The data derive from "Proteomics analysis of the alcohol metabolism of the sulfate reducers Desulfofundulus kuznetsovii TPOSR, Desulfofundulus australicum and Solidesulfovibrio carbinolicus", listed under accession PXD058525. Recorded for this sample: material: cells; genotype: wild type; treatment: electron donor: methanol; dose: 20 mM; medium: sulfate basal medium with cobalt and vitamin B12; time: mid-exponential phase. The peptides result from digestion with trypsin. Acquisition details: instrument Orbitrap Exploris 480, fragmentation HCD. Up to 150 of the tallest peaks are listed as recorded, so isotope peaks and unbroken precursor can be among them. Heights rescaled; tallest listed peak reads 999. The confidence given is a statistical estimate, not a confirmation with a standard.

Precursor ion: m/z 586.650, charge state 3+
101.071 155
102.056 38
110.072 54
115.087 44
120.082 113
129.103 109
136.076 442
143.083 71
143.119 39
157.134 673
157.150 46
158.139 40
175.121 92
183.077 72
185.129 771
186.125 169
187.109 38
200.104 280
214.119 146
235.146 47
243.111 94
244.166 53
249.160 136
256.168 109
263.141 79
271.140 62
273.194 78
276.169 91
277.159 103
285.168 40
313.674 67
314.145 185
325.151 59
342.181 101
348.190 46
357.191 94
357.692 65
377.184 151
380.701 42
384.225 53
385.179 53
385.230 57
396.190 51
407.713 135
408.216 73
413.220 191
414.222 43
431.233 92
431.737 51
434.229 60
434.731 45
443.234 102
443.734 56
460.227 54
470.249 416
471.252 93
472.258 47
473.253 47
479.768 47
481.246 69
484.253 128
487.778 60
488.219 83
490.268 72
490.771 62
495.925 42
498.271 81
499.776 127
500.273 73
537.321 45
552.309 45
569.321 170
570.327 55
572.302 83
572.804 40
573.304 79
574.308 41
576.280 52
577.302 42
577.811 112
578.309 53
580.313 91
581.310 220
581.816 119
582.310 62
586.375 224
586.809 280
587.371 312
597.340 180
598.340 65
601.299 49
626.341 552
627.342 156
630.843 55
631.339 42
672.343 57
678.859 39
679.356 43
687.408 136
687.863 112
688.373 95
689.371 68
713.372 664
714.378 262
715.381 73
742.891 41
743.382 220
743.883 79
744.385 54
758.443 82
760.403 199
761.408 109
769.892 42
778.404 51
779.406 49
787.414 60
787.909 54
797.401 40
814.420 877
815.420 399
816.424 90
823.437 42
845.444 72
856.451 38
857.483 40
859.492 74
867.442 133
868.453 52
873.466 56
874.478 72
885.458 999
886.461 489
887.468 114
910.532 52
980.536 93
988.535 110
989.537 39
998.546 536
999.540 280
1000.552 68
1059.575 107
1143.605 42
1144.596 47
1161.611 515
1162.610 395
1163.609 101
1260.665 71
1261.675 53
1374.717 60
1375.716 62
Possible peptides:
#1 LAAQNVYLATSGVGHTR - 99%
Modified residues: none
Chemical formula: C76H124N24O24
Monoisotopic mass: 1756.9220 Da
Intensity explained: 76%
Backbone bonds with an ion: 14 of 16
Protein: Glutamine--fructose-6-phosphate aminotransferase [isomerizing] (glmS, A0A4P6HLN2)
Residues: 58-74
Neutral mass: 1756.928 Da
Matched peaks:
mz,ion
175.121,y1 +R
276.169,y2 +T
470.249,y4 +GH
569.321,y5 +V
285.168,y5++
626.341,y6 +G
313.674,y6++
713.372,y7 +S
357.191,y7++
814.420,y8 +T
407.713,y8++
885.458,y9 +A
443.234,y9++
998.546,y10 +L
499.776,y10++
1161.611,y11 +Y
581.310,y11++
1260.665,y12 +V
630.843,y12++
1374.717,y13 +N
687.863,y13++
787.414,y15++ +AQ
185.129,b2 +LA
256.168,b3 +A
384.225,b4 +Q
498.271,b5 +N
597.340,b6 +V
760.403,b7 +Y
348.190,y7-H2O++
797.401,y8-NH3
867.442,y9-H2O
434.229,y9-H2O++
980.536,y10-H2O
1143.605,y11-H2O
1144.596,y11-NH3
572.302,y11-H2O++
678.859,y13-H2O++
679.356,y13-NH3++
742.891,y14-H2O++
778.404,y15-H2O++
481.246,b5-NH3
580.313,b6-NH3
743.382,b7-NH3
856.451,b8-NH3
157.134,a2
115.087,internal AA-CO
143.083,internal AA
186.125,internal NV-CO
200.104,internal AQ
214.119,internal NV
235.146,internal VY-CO
243.111,internal QN
249.160,internal YL-CO
263.141,internal VY
271.140,internal AAQ
277.159,internal YL
342.181,internal QNV
377.184,internal NVY
413.220,internal AQNV
490.268,internal NVYL
101.071,Q immonium
110.072,H immonium
136.076,Y immonium
158.139,a2 M+1
357.692,y7++ M+1
408.216,y8++ M+1
414.222,internal AQNV M+1
434.731,y9-H2O++ M+1
443.734,y9++ M+1
471.252,y4 M+1
472.258,y4 M+2
500.273,y10++ M+1
570.327,y5 M+1
572.804,y11-H2O++ M+1
581.816,y11++ M+1
598.340,b6 M+1
627.342,y6 M+1
631.339,y12++ M+1
714.378,y7 M+1
715.381,y7 M+2
744.385,b7-NH3 M+1
761.408,b7 M+1
787.909,y15++ M+1
815.420,y8 M+1
816.424,y8 M+2
868.453,y9-H2O M+1
886.461,y9 M+1
887.468,y9 M+2
1162.610,y11 M+1
1163.609,y11 M+2
1261.675,y12 M+1
1375.716,y13 M+1